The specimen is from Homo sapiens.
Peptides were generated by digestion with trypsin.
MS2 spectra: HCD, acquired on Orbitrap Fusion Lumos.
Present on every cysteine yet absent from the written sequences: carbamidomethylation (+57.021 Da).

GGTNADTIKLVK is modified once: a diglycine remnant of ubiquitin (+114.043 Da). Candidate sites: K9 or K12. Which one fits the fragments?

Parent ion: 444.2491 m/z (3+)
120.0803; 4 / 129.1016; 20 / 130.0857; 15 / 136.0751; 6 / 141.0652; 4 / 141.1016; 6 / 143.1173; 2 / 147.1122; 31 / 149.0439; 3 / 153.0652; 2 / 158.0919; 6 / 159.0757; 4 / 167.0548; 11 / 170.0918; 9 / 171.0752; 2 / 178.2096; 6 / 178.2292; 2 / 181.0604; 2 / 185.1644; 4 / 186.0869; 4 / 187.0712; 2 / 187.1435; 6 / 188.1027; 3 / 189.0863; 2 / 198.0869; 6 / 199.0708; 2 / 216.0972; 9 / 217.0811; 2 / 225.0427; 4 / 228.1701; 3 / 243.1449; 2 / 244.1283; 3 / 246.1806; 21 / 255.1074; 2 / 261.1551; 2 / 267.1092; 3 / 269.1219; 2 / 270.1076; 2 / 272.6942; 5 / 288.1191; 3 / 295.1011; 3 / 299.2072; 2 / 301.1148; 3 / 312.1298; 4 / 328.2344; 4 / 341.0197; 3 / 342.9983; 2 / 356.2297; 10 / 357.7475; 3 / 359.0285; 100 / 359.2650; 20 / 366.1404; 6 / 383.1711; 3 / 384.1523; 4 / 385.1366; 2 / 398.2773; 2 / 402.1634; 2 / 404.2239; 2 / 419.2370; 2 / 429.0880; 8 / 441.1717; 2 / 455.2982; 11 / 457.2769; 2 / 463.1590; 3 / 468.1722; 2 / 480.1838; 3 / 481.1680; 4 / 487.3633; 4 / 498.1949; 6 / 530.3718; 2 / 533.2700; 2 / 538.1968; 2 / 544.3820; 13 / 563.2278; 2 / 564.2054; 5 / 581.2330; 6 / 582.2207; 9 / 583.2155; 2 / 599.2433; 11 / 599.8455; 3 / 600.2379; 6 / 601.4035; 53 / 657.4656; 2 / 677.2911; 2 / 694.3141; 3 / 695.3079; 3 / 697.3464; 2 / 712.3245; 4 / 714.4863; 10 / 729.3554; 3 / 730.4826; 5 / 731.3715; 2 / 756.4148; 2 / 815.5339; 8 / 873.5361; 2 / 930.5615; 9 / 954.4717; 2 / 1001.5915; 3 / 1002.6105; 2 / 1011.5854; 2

K9, not K12, is consistent with y(1) at 147.1122, y(2) at 246.1806 and y(3) at 359.2650. The modified site is K9, giving GGTNADTIK[GG]LVK.

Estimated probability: 0.99
Peak identities: 129.10: y(1)-H2O, 130.09: y(1)-NH3, 147.11: y(1), 188.10: a(3), 198.09: b(3)-H2O, 216.10: b(3), 228.17: y(2)-H2O, 246.18: y(2), 270.11: int ADT-H2O, 288.12: int ADT, 301.11: int NAD, 312.13: b(4)-H2O, 357.75: y(5) 2+, 359.27: y(3), 383.17: b(5)-H2O, 384.15: b(5)-NH3, 402.16: int TNAD, 455.30: int K[GG]LV, 457.28: int TIK[GG], 498.19: b(6)-H2O, 599.24: b(7)-H2O, 599.85: y(10)-H2O 2+, 601.40: y(4), 712.32: b(8)-H2O, 714.49: y(5), 815.53: y(6), 930.56: y(7), 954.47: b(9)-H2O, 1001.59: y(8)